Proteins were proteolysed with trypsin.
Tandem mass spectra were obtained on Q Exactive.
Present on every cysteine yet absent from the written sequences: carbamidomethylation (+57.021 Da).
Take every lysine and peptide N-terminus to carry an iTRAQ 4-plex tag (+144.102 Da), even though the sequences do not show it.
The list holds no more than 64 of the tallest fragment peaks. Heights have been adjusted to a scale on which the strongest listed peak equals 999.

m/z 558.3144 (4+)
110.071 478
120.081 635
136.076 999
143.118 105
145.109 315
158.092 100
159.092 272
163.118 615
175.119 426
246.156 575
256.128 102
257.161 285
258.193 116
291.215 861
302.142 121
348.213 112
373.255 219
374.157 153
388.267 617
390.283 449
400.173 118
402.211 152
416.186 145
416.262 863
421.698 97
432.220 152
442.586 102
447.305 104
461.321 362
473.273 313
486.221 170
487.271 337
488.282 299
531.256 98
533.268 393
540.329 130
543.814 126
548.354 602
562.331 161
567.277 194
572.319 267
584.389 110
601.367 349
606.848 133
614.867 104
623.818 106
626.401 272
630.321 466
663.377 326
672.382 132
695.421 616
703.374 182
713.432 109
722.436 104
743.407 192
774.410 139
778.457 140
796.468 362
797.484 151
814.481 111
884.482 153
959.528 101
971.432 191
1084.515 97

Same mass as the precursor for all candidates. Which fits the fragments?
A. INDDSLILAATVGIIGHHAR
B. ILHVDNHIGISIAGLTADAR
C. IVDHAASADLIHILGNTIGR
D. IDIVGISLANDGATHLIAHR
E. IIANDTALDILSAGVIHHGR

B fits best. Matched b and y ion counts: 4 for A, 12 for B, 2 for C, 4 for D and 2 for E.

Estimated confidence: 99%
Interpreted peaks: 110.071 H immonium; 145.109 intact tag; 158.092 y1-NH3; 175.119 y1; 246.156 y2; 258.193 b1; 432.220 y4; 487.271 b7^2; 533.268 y5; 543.814 b8^2; 572.319 b9^2; 663.377 b11-H2O^2; 672.382 b11^2; 703.374 y7; 722.436 b5; 774.410 y8